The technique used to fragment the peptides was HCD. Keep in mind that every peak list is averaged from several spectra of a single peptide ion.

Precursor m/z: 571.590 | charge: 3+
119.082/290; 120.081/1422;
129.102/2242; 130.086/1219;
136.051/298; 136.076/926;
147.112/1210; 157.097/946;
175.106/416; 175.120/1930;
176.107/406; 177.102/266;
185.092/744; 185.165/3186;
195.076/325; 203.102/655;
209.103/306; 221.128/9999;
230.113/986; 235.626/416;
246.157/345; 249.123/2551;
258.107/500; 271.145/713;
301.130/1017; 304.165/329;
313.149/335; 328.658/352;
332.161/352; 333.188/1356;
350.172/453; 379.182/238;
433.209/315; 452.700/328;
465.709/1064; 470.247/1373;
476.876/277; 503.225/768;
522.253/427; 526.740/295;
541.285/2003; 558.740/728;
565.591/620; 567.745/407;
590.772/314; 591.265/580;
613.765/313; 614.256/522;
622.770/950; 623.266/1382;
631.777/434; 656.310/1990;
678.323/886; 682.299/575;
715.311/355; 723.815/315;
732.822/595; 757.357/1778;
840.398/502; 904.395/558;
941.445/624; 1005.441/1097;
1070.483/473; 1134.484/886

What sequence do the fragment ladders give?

A precursor at m/z 571.590 with charge 3+ means a neutral mass of 1711.748 Da.

Beginning at water plus a proton (19.018), read the y ions from the C-terminus:
y1 175.120: +156.102 = R
y2 246.157: +71.037 = A
y3 333.188: +87.031 = S
y4 470.247: +137.059 = H
y5 541.285: +71.038 = A
y6 656.310: +115.025 = maybe D
y7 757.357: +101.047 = T
y8 904.395: +147.038 = M(+15.99)
y9 1005.441: +101.046 = T
y10 1134.484: +129.043 = E
Subtracting the last y ion from MH+: 578.27 = a gap of unknown composition

b series | from N-terminus | start H+ (1.007):
b2 249.123: +248.116 = a gap that could be F + T
b3 350.172: +101.049 = T

Given the precursor mass, the b ion at 350.172 and the y ion at 1134.484 break bonds that are 229.11 apart: a gap that could be Q + T

What the steps support is <248.116>T<229.11>ETM[Oxidation]T<115.025>AHSAR; they leave the rest open.

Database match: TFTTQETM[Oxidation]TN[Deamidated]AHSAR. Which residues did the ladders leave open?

TF weighs 248.116, for the gap of 248.116.
TQ weighs 229.106, for the gap of 229.11.
N[Deamidated] weighs 115.027, for the gap of 115.025.
Whole peptide: calculated 1711.747 Da, measured 1711.748.

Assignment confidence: very strong
Peak assignments: 175.120 y1 | 246.157 y2 | 333.188 y3 | 470.247 y4 | 235.626 y4^2+ | 541.285 y5 | 271.145 y5^2+ | 656.310 y6 | 328.658 y6^2+ | 757.357 y7 | 379.182 y7^2+ | 904.395 y8 | 452.700 y8^2+ | 1005.441 y9 | 503.225 y9^2+ | 1134.484 y10 | 567.745 y10^2+ | 631.777 y11^2+ | 682.299 y12^2+ | 732.822 y13^2+ | 249.123 b2 | 350.172 b3 | 840.398 y8-CH4SO | 941.445 y9-CH4SO | 1070.483 y10-CH4SO | 558.740 y10-H2O^2+ | 622.770 y11-H2O^2+ | 623.266 y11-NH3^2+ | 723.815 y13-H2O^2+ | 332.161 b3-H2O | 433.209 b4-H2O | 221.128 a2 | 565.591 precursor-H2O^3+ | 175.106 internal-TT-CO | 185.092 internal-TT-H2O | 203.102 internal-TT | 209.103 internal-AH | 230.113 internal-TQ | 258.107 internal-QE | 120.081 immonium F